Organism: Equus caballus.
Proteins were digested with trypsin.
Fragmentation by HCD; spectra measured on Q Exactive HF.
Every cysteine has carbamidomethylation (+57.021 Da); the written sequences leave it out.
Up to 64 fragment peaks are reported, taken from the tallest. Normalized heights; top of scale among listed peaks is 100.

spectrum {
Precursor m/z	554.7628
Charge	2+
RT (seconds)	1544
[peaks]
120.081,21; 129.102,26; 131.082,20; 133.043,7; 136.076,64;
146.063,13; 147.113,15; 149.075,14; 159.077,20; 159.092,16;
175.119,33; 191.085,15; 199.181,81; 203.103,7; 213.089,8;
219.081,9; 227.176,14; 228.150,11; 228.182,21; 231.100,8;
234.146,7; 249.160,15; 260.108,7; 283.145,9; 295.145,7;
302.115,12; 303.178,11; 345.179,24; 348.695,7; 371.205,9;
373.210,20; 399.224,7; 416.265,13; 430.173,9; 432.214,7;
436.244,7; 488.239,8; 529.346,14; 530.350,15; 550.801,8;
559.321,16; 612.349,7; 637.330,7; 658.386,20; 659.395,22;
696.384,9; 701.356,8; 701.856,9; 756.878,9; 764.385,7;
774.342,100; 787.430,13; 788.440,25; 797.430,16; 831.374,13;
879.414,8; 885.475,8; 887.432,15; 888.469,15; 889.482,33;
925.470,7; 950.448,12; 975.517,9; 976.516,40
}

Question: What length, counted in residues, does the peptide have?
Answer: It has 10 residues.

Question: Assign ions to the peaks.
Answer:
147.11 → y1 +K
373.21 → y3 +PE
488.24 → y4 +D
764.39 → y6 +YI
879.41 → y7 +D
950.45 → y8 +A
159.08 → b2 +SA
129.10 → y1-H2O
131.08 → a2
136.08 → immonium Y

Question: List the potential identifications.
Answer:
- SAADYIDPEK: 0.99
Probable second peptide in the scan: MSTEEIIQR, 2+, precursor 553.78. Ions: y1 175.12, b2 219.08, y2 303.18, y3 416.27, y4 529.35, y5 658.39, y6 787.43, y8 975.52